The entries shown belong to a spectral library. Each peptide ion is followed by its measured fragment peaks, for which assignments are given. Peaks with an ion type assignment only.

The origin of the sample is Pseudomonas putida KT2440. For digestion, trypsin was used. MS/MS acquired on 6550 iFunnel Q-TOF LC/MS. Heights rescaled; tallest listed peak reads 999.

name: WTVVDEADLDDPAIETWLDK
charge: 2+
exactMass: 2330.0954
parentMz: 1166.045
masses: [72.079, 147.115, 159.090, 262.140, 270.119, 288.131, 344.179, 369.188, 375.224, 387.202, 458.280, 486.276, 561.300, 662.350, 712.326, 730.336, 791.393, 801.385, 916.416, 1011.480, 1072.569, 1126.509, 1144.517, 1157.070, 1157.551, 1187.588, 1259.548, 1302.630, 1415.681]
heights: [131, 355, 252, 434, 417, 604, 153, 999, 314, 381, 174, 305, 327, 446, 118, 212, 475, 205, 201, 129, 696, 163, 315, 127, 260, 226, 174, 399, 143]
assignment: ["immonium V", "y1", "immonium W", "y2", "b2-H2O", "b2", "internal-IET", "b3-H2O", "y3", "b3", "a4", "b4", "y4", "y5", "b6-H2O", "b6", "y6", "b7", "b8", "b9-H2O", "y9", "b10-H2O", "b10", "p-H2O 2+", "p-NH3 2+", "y10", "b11", "y11", "y12"]
ID confidence: near certain

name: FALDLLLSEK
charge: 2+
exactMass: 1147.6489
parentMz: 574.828
masses: [86.095, 120.079, 191.115, 192.121, 219.112, 276.157, 332.192, 363.187, 447.227, 476.270, 589.351, 702.446, 817.470, 930.558, 1001.602]
heights: [999, 669, 365, 72, 965, 96, 191, 237, 154, 143, 74, 101, 304, 425, 75]
assignment: ["immonium L/I", "immonium F", "a2", "a2 M+1", "b2", "y2", "b3", "y3", "b4", "y4", "y5", "y6", "y7", "y8", "y9"]
ID confidence: near certain

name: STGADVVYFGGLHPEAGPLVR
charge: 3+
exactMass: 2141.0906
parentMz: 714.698
masses: [70.063, 72.081, 86.096, 161.092, 189.086, 215.101, 228.099, 289.152, 317.144, 343.161, 385.208, 414.162, 432.171, 513.231, 531.239, 573.324, 601.839, 630.307, 675.367, 675.868, 708.697, 709.031, 756.906, 806.435, 838.478, 855.965, 913.481, 948.993, 977.515]
heights: [107, 366, 229, 509, 317, 118, 353, 119, 265, 121, 107, 256, 199, 259, 254, 147, 295, 109, 475, 595, 253, 382, 999, 747, 579, 288, 446, 99, 338]
assignment: ["immonium P", "immonium V", "immonium L/I", "a2", "b2", "internal-DV", "b3-H2O", "a4", "b4", "internal-GADV", "internal-ADVV", "b5-H2O", "b5", "b6-H2O", "b6", "y11 2+", "y12 2+", "b7", "y13 2+", "y13 2+ M+1", "p-H2O 3+", "p-NH3 3+", "y14 2+", "y15 2+", "y8", "y16 2+", "y17 2+", "y18 2+", "y19 2+"]
ID confidence: near certain